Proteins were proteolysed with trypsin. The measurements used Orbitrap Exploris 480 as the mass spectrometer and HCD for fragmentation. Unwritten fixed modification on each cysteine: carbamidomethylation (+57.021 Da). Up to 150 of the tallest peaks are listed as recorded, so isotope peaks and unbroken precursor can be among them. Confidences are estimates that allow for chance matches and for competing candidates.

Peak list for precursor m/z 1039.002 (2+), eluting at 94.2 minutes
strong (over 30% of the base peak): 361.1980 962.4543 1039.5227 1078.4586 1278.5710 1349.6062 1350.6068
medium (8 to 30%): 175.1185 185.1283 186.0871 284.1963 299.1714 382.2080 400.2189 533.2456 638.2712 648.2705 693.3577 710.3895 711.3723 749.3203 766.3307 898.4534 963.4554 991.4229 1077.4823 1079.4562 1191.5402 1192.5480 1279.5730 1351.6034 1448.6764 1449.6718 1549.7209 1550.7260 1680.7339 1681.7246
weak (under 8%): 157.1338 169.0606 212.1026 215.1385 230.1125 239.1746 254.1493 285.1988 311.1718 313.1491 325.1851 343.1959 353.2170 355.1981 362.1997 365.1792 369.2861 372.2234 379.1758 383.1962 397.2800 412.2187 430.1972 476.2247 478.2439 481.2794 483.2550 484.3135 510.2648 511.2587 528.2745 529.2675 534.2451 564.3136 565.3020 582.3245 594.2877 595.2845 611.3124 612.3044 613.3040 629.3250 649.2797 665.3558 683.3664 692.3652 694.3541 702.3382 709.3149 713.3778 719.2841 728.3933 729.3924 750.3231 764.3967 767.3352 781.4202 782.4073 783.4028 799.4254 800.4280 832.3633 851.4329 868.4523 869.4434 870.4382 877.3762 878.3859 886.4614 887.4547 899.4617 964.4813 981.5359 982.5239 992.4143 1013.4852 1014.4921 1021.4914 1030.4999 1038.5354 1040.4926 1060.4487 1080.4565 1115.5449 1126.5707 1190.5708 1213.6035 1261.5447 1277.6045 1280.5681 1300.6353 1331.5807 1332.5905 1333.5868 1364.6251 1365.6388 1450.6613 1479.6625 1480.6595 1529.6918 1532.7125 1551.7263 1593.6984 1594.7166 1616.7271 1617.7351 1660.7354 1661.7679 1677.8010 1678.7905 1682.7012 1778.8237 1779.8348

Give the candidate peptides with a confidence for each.
IAVISNDSSIDPVGACVGM[+15.9949]R
Conf.: 99%

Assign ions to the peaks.
175.1185: y1 +R
379.1758: y3 +GM[+15.9949]
478.2439: y4 +V
638.2712: y5 +C
709.3149: y6 +A
766.3307: y7 +G
962.4543: y9 +PV
1077.4823: y10 +D
1190.5708: y11 +I
1277.6045: y12 +S
1364.6251: y13 +S
1479.6625: y14 +D
1593.6984: y15 +N
1680.7339: y16 +S
185.1283: b2 +IA
284.1963: b3 +V
397.2800: b4 +I
484.3135: b5 +S
713.3778: b7 +ND
887.4547: b9 +SS
1115.5449: b11 +ID
702.3382: y7-64
898.4534: y9-64
1013.4852: y10-64
1060.4487: y10-17
1126.5707: y11-64
1213.6035: y12-64
1300.6353: y13-64
1529.6918: y15-64
1616.7271: y16-64
832.3633: y16-17^2+
782.4073: b8-18
869.4434: b9-18
982.5239: b10-18
157.1338: a2
369.2861: a4
1030.4999: precursor-17^2+
254.1493: int(PVG)
325.1851: int(PVGA)
285.1988: b3 isotope
767.3352: y7 isotope
899.4617: y9-64 isotope
963.4554: y9 isotope
1014.4921: y10-64 isotope
1365.6388: y13 isotope
1480.6595: y14 isotope
1617.7351: y16-64 isotope
1681.7246: y16 isotope

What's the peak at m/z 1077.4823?
The peak at m/z 1077.4823 is y10: the last 10 residues (DPVGACVGMR), charge 1+.

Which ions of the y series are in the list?
y1, y3, y4, y5, y6, y7, y9, y10, y11, y12, y13, y14, y15 and y16.

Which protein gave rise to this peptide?
Transcription termination/antitermination protein NusA (nusA, Q1MN37, Rhizobium johnstonii), residues 240 to 259; the same sequence is also encoded elsewhere (other genes: 1).